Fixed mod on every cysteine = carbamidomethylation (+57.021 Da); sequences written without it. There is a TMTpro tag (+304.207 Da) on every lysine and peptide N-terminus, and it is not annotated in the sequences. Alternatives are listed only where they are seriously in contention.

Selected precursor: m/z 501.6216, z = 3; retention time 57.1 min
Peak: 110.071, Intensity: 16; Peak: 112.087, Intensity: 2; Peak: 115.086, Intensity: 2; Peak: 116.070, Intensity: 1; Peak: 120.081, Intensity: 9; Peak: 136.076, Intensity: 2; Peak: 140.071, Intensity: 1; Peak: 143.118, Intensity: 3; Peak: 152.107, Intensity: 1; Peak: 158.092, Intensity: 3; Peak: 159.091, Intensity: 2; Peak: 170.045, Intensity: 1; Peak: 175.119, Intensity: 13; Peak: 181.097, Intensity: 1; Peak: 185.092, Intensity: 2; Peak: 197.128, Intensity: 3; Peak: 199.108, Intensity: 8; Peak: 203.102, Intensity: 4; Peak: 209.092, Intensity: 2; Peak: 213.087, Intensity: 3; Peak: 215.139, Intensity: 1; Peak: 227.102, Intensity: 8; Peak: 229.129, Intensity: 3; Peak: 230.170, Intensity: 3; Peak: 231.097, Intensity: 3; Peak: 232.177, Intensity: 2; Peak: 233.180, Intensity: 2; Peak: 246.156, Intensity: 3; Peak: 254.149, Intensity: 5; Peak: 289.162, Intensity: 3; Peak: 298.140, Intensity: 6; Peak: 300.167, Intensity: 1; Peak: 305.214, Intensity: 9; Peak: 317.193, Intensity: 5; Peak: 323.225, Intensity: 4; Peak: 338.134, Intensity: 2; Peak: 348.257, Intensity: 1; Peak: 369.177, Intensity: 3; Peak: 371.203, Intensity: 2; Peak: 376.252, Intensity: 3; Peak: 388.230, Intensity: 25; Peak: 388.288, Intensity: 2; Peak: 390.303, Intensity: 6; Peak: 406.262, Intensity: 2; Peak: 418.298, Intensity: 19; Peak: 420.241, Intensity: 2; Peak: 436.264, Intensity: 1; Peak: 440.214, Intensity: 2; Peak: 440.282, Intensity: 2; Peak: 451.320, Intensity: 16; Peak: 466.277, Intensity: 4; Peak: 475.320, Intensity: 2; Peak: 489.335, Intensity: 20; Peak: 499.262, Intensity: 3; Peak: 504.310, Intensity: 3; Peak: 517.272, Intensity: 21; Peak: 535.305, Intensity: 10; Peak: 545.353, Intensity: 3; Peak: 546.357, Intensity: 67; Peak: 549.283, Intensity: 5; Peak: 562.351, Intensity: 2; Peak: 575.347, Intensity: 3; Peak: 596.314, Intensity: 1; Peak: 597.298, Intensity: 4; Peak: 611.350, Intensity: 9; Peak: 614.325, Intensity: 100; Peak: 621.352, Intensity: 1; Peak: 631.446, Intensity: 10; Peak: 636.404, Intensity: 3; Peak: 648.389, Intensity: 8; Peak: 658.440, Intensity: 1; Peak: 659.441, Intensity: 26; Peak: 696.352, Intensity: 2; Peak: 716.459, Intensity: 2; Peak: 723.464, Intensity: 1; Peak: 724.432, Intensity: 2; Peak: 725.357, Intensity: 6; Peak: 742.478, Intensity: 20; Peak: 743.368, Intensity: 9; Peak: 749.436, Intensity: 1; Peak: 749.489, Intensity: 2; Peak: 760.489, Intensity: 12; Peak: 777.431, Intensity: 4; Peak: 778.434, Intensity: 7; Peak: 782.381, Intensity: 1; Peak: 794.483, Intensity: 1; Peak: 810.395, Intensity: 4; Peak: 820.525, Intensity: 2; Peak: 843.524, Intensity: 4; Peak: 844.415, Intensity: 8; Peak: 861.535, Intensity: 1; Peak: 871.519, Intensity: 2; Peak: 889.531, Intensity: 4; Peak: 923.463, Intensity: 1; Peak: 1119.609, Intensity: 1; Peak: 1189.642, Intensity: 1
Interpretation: LAGLTEPEAAAR [99%]
PTMs: only the fixed ones
Formula: C59[13C]7H112N16[15N]2O21
Monoisotopic mass: 1501.8425 Da
Error: +0.3 ppm
Backbone bonds with an ion: 11 of 11
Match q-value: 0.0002
Species: Rattus norvegicus
Observed mass: 1501.843 Da
Stretches of unproven order: none
Peaks accounted for:
Imm-R-NH3: 112.087
y1-NH3: 158.092
y1: 175.119
internal LT-H2O: 197.128
internal EP-CO: 199.108
internal TE-CO: 203.102
internal EP-H2O: 209.092
internal TE-H2O: 213.087
internal LT: 215.139
internal EP: 227.102
y2-NH3: 229.129
internal TE: 231.097
y2: 246.156
internal PEA: 298.140
y3-NH3: 300.167
intact tag: 305.214
y3: 317.193
internal PEAA: 369.177
y4-NH3: 371.203
y4: 388.230
a1: 390.303
b1: 418.298
internal PEAAA: 440.214
b2: 489.335
y5-H2O: 499.262
y5: 517.272
b3: 546.357
y6-H2O: 596.314
y6-NH3: 597.298
y6: 614.325
a4: 631.446
b4: 659.441
y7-H2O: 725.357
b5-H2O: 742.478
y7: 743.368
b5: 760.489
y8: 844.415
a6: 861.535
b6-H2O: 871.519
b6: 889.531

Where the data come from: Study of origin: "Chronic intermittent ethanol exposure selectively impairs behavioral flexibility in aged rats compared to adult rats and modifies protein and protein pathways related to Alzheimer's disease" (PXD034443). The sample was taken from Rattus norvegicus. The sample: material: hippocampus; time: aged (70 weeks old at start); tmt mix: ethanol gavage and water gavage rats; fraction: 24. Enzyme used for proteolysis: trypsin. Tandem mass spectra were obtained on Q Exactive HF.